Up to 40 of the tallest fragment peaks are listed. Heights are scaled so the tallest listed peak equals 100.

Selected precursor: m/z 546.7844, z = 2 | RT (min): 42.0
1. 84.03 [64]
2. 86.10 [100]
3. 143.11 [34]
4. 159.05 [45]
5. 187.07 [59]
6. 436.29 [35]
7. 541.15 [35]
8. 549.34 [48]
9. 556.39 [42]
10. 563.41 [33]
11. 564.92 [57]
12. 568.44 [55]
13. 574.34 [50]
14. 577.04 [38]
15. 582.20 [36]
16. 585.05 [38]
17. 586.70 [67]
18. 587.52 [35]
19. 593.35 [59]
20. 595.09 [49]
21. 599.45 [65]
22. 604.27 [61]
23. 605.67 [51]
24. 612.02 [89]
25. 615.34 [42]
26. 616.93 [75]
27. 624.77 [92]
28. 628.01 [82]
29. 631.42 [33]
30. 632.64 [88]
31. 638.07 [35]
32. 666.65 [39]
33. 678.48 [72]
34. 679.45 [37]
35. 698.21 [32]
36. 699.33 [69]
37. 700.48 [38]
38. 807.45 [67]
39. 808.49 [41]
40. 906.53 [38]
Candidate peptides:
* VSVEELAM(+15.99)AK (high, 99%)
Modified residues: oxidation on M8
Molecular formula: C46H81N11O17S
Cleavages seen: 5 of 9
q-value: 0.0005
Species: Toxoplasma gondii
Precursor neutral mass: 1091.554 Da
Order not shown by the fragments: V1-S2, A7-K10
Fragment annotation:
mz,ion
86.10,imm(L/I)
159.05,a2
187.07,b2
436.29,y4
549.34,y5
678.48,y6
679.45,y6 isotope
807.45,y7
808.49,y7 isotope
906.53,y8

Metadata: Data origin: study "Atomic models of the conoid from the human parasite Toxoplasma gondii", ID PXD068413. Sample species: Toxoplasma gondii. The proteins had been digested by trypsin. Tandem mass spectra were obtained on Orbitrap Eclipse. MS2 resolution: low (0.5 m/z tolerance).